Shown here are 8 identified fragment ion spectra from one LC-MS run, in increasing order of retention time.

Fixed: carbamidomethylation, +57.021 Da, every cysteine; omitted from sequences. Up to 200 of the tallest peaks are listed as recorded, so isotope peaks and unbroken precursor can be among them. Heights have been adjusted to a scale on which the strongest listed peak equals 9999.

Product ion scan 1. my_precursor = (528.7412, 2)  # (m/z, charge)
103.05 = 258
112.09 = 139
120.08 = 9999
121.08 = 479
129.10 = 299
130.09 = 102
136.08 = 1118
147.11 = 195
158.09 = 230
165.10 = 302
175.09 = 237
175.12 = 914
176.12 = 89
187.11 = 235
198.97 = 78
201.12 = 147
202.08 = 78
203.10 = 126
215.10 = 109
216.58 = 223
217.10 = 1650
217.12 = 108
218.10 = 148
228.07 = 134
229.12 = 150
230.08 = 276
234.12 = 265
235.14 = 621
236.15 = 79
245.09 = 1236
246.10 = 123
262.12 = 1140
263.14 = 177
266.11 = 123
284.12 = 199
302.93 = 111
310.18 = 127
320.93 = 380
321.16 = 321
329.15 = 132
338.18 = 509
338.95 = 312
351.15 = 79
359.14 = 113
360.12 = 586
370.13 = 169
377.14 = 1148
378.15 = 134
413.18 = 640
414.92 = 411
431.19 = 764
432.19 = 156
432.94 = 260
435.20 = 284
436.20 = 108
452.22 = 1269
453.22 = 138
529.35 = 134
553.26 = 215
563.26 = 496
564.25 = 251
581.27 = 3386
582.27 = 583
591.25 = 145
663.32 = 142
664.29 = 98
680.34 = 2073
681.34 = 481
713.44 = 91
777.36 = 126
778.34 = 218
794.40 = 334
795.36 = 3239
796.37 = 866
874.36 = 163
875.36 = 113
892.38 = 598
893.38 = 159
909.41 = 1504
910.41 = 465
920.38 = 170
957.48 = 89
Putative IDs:
1) FNDVENYR - 99%
Labelled peaks:
175.12  y1
338.18  y2
452.22  y3
581.27  y4
680.34  y5
795.36  y6
909.41  y7
262.12  b2
377.14  b3
158.09  y1-NH3
321.16  y2-NH3
435.20  y3-NH3
563.26  y4-H2O
777.36  y6-H2O
778.34  y6-NH3
892.38  y7-NH3
245.09  b2-NH3
359.14  b3-H2O
360.12  b3-NH3
234.12  a2
187.11  int. DV-CO
201.12  int. VE-CO
202.08  int. ND-CO
215.10  int. DV
229.12  int. VE
230.08  int. ND
329.15  int. NDV
112.09  immonium R-NH3
120.08  immonium F
136.08  immonium Y
121.08  immonium F 13C
176.12  y1 13C
246.10  b2-NH3 13C
378.15  b3 13C
436.20  y3-NH3 13C
453.22  y3 13C
582.27  y4 13C
681.34  y5 13C
796.37  y6 13C
893.38  y7-NH3 13C
910.41  y7 13C

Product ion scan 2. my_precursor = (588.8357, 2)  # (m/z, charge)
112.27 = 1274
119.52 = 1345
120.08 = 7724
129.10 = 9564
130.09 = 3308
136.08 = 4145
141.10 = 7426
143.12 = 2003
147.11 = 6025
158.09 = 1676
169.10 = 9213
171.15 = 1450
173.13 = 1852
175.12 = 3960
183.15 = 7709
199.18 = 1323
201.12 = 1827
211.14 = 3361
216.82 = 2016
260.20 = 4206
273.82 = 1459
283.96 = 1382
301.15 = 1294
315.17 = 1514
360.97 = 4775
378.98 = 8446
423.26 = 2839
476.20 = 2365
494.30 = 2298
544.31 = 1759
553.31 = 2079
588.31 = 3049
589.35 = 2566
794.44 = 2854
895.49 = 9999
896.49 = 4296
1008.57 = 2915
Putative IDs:
1) APITSNVAYLK - 99%
Labelled peaks:
147.11  y1
260.20  y2
423.26  y3
494.30  y4
794.44  y7
895.49  y8
1008.57  y9
553.31  y10(2+)
169.10  b2
129.10  y1-H2O
130.09  y1-NH3
544.31  y10-H2O(2+)
141.10  a2
183.15  int. PI-CO
211.14  int. PI
301.15  int. SNV
136.08  immonium Y
896.49  y8 13C

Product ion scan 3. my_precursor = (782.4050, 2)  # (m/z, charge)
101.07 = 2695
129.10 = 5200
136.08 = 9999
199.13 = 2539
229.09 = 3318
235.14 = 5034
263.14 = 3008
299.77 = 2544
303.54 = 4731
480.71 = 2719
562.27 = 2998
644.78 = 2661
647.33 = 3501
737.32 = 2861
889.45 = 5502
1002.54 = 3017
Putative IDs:
1) VYNNALEIANSEVK - 90%
Labelled peaks:
647.33  y6
889.45  y8
1002.54  y9
263.14  b2
562.27  b5
129.10  y1-H2O
235.14  a2
229.09  int. NN
136.08  immonium Y

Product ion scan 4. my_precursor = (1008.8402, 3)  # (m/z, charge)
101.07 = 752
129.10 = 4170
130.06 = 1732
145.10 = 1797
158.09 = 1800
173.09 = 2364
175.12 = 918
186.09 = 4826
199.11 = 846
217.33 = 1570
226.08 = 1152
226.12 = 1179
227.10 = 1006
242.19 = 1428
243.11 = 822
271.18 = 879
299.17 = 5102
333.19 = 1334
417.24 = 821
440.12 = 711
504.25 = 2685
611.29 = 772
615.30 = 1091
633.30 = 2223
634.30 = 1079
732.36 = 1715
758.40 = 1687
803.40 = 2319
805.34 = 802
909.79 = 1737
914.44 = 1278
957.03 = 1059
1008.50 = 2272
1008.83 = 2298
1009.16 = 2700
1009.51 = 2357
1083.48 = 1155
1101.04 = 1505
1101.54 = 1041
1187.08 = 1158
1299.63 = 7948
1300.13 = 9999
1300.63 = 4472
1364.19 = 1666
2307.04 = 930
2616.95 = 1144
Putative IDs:
1) NAIKPQGDNVVGSNDLREDNTEWIIAR - 90%
Labelled peaks:
175.12  y1
758.40  y12(2+)
1101.04  y19(2+)
1187.08  y21(2+)
1299.63  y23(2+)
186.09  b2
299.17  b3
615.30  y10-NH3(2+)
803.40  b16-NH3(2+)
158.09  a2
271.18  a3
226.12  int. PQ
242.19  int. IK
101.07  immonium Q
1101.54  y19(2+) 13C
1300.13  y23(2+) 13C
1300.63  y23(2+) 13C2

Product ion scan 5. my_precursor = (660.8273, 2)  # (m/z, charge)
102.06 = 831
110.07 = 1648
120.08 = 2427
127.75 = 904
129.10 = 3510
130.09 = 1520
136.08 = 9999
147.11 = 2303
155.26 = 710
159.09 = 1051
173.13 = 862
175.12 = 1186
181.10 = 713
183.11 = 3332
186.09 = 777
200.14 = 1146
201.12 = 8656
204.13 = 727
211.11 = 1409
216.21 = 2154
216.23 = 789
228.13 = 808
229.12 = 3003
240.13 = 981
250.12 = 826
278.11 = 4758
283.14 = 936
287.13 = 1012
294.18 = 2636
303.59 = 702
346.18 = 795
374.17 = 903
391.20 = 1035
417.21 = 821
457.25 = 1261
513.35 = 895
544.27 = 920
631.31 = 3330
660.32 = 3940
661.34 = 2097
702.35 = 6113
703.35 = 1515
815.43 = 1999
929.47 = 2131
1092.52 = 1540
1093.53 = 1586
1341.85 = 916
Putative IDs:
1) EVYNLASSYFK - 99%
Labelled peaks:
147.11  y1
294.18  y2
457.25  y3
544.27  y4
631.31  y5
702.35  y6
815.43  y7
929.47  y8
1092.52  y9
229.12  b2
129.10  y1-H2O
130.09  y1-NH3
211.11  b2-H2O
374.17  b3-H2O
102.06  a1
201.12  a2
200.14  int. NL-CO
228.13  int. NL
250.12  int. YN-CO
278.11  int. YN
391.20  int. YNL
120.08  immonium F
136.08  immonium Y
703.35  y6 13C

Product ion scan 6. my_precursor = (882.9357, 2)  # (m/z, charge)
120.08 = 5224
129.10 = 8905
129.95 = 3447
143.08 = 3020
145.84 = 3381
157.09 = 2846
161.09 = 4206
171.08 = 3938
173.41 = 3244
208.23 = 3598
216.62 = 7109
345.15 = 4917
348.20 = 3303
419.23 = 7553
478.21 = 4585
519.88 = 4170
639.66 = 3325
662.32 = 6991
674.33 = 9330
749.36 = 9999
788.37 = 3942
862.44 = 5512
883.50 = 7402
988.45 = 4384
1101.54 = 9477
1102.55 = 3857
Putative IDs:
1) STNFTILEANPVSDEK - 90%
Labelled peaks:
478.21  y4
674.33  y6
788.37  y7
988.45  y9
1101.54  y10
129.10  y1-H2O
171.08  b2-H2O
161.09  a2
120.08  immonium F
1102.55  y10 13C

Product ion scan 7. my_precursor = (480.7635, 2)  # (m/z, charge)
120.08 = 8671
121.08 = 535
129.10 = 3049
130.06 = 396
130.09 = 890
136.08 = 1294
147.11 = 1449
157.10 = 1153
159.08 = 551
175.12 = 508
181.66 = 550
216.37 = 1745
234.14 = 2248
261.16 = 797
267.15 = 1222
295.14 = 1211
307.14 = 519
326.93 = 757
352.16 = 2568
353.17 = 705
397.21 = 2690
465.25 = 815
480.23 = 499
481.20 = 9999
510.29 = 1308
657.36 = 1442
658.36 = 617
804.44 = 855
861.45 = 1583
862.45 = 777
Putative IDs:
1) VGFFLYSK - 99%
Labelled peaks:
147.11  y1
234.14  y2
397.21  y3
510.29  y4
657.36  y5
804.44  y6
861.45  y7
157.10  b2
130.09  y1-NH3
129.10  a2
261.16  int. FL
267.15  int. FF-CO
295.14  int. FF
352.16  int. GFF
465.25  int. GFFL
120.08  immonium F
136.08  immonium Y
121.08  immonium F 13C
353.17  int. GFF 13C
862.45  y7 13C

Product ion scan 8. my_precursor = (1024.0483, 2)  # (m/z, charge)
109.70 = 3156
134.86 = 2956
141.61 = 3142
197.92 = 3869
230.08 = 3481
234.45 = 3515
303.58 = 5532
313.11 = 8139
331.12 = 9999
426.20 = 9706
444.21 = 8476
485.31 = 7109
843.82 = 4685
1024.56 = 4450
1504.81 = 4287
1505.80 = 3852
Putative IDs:
1) DNTLVFACVIEATKPQIK - 90%
Labelled peaks:
485.31  y4
1504.81  y13
230.08  b2
331.12  b3
444.21  b4
313.11  b3-H2O
426.20  b4-H2O

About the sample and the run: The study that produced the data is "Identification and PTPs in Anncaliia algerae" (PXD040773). Sample source (organism): Anncaliia algerae. Proteolysis was carried out with trypsin. These are HCD spectra acquired on Q Exactive HF.